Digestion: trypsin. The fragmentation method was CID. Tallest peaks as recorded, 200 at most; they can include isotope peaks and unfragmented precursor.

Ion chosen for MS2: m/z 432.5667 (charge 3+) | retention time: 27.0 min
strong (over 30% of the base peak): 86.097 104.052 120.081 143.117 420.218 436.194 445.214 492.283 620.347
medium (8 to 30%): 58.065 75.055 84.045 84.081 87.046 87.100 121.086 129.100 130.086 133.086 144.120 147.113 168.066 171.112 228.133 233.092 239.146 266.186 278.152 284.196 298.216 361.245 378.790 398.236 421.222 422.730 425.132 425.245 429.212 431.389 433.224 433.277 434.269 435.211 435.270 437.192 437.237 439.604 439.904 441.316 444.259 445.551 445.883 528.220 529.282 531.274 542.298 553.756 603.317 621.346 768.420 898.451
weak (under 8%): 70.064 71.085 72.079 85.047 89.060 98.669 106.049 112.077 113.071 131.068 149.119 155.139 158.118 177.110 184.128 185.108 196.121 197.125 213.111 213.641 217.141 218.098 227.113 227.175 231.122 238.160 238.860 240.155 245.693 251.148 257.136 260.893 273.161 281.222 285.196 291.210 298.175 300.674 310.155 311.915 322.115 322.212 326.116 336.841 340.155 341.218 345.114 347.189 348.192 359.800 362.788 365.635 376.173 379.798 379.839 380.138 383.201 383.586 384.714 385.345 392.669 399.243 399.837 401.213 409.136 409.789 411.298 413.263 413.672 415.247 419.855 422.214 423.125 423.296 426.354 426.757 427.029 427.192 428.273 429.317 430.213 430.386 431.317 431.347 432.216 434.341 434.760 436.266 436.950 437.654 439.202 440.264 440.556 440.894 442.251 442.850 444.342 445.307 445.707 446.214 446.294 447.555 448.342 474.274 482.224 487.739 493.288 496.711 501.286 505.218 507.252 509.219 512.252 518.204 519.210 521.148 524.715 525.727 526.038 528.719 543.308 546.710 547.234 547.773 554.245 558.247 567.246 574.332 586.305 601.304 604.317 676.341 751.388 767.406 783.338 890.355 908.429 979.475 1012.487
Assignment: GILNMFQMTIK (confidence 99%)
Modifications: none | Matched intensity: 38% | Observed mass: 1294.678 Da
Explained peaks: 143.117 (a2) | 86.097 (imm(L/I)) | 120.081 (imm(F)) | 104.052 (imm(M)) | 492.283 (y4) | 620.347 (y5) | 130.086 (y1-NH3) | 361.245 (y3) | 228.133 (int LN) | 171.112 (b2) | 87.100 (imm(L/I) 13C) | 529.282 (b5) | 84.045 (imm(Q-NH3)) | 603.317 (y5-NH3) | 147.113 (y1) | 144.120 (a2 13C) | 398.236 (b4) | 121.086 (imm(F) 13C) | 621.346 (y5 13C) | 284.196 (b3) | 84.081 (imm(K-NH3)) | 266.186 (b3-H2O) | 898.451 (y7) | 767.406 (y6) | 227.175 (int IL) | 399.243 (b4 13C) | 604.317 (y5-NH3 13C) | 1012.487 (y8) | 512.252 (b5-NH3) | 341.218 (int ILN) | 676.341 (b6) | 493.288 (y4 13C) | 501.286 (a5) | 474.274 (y4-H2O)